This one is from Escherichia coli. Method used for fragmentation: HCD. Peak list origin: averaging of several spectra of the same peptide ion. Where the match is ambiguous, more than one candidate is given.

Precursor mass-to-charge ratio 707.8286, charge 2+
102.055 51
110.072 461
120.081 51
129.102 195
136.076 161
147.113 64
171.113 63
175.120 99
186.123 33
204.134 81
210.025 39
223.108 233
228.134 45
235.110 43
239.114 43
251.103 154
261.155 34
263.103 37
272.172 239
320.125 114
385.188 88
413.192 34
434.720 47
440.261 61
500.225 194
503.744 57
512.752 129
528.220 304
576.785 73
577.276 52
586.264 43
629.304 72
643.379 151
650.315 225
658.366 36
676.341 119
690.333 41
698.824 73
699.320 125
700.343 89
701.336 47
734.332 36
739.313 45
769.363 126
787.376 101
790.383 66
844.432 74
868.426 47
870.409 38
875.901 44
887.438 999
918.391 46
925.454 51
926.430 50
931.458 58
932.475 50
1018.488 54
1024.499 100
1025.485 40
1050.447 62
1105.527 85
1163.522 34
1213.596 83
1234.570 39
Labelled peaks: 175.12 [y1 +R] | 676.34 [y6] | 790.38 [y7 +N] | 887.44 [y8 +P] | 1024.50 [y9 +H] | 512.75 [y9^2+] | 576.79 [y11^2+ +GA] | 650.32 [y12^2+ +F] | 263.10 [b2 +DF] | 320.13 [b3 +G] | 528.22 [b5 +AH] | 739.31 [b7 +PN] | 870.41 [y8-NH3] | 503.74 [y9-H2O^2+] | 235.11 [a2] | 500.23 [a5] | 698.82 [parent-H2O^2+] | 699.32 [parent-NH3^2+] | 413.19 [internal FGAH] | 110.07 [Imm-H] | 120.08 [Imm-F] | 136.08 [Imm-Y] | 577.28 [y11^2+ isotope] | 1025.49 [y9 isotope]
Peptide matches:
  DFGAHPNPSGPYR 0.99
Modified residues: none
Molecular formula: C63H87N19O19
Calculated mass: 1413.6426 Da
Bonds covered: 8 of 12
Residues the ladder does not order: P8-Y12